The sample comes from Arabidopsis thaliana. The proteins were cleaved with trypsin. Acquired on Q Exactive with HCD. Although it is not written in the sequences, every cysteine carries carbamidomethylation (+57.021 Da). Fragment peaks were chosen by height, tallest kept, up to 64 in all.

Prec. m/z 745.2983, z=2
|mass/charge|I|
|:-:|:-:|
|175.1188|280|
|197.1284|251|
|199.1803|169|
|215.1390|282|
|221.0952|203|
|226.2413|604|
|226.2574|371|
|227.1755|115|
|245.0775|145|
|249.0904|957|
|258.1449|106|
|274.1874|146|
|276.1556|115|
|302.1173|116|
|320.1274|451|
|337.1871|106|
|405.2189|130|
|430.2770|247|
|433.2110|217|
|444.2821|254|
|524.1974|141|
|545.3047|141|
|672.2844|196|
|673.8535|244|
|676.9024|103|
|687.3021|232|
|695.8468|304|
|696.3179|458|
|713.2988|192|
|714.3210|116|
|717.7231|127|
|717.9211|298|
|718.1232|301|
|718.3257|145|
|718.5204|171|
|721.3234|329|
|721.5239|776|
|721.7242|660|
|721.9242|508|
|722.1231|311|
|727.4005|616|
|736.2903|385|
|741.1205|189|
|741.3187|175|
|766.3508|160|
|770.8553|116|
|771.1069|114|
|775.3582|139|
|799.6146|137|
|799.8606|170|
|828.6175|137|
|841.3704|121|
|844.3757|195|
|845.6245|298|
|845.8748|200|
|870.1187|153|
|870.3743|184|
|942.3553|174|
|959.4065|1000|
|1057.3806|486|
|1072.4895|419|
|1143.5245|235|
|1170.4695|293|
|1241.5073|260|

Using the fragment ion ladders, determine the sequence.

Precursor (2+) at m/z 745.2983: neutral mass 1488.582 Da.

For the y series, read from the C-terminus and start from water plus a proton (19.018):
y1 175.1188: +156.1010 = R
y2 274.1874: +99.0686 = V
y(n) 430.2770: +156.0896 = maybe R, or G + V; order not shown
y(n) 545.3047: +115.0277 = D
y(n) 775.3582: +230.0535 = maybe D + D
y(n) 942.3553: +166.9971 = S(+79.97)
y(n) 1057.3806: +115.0253 = D
y(n) 1170.4695: +113.0889 = L/I
y(n) 1241.5073: +71.0378 = A
Intact peptide (MH+) less the final y ion: 248.08 = maybe M(+15.99) + T; order not shown

b ions read from the N-terminal end; the starting point is a proton (1.007):
b2 249.0904: +248.0831 = maybe M(+15.99) + T; order not shown
b3 320.1274: +71.0370 = A
b4 433.2110: +113.0836 = L/I

Putting the steps together: {248.0831}ALDS[+79.9663]{230.0535}D{156.0896}VR. This is not a full sequence. I and L are not distinguished.

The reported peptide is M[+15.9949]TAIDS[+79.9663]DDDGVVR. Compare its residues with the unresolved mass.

248.0831 = M[+15.9949]T (calculated 248.083)
230.0535 = DD (calculated 230.054)
156.0896 = GV (calculated 156.090)
Calculated mass 1488.580 Da; observed 1488.582 Da.

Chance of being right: 99%
Marked peaks:
y1 175.1188
y2 274.1874
y4 430.2770
y5 545.3047
y7 775.3582
y8 942.3553
y9 1057.3806
y10 1170.4695
y11 1241.5073
b2 249.0904
b3 320.1274
b4 433.2110
y8-98 844.3757
y9-98 959.4065
y10-98 1072.4895
y11-98 1143.5245
b3-18 302.1173
a2 221.0952
a4 405.2189
parent-64(2+) 713.2988
parent-18(2+) 736.2903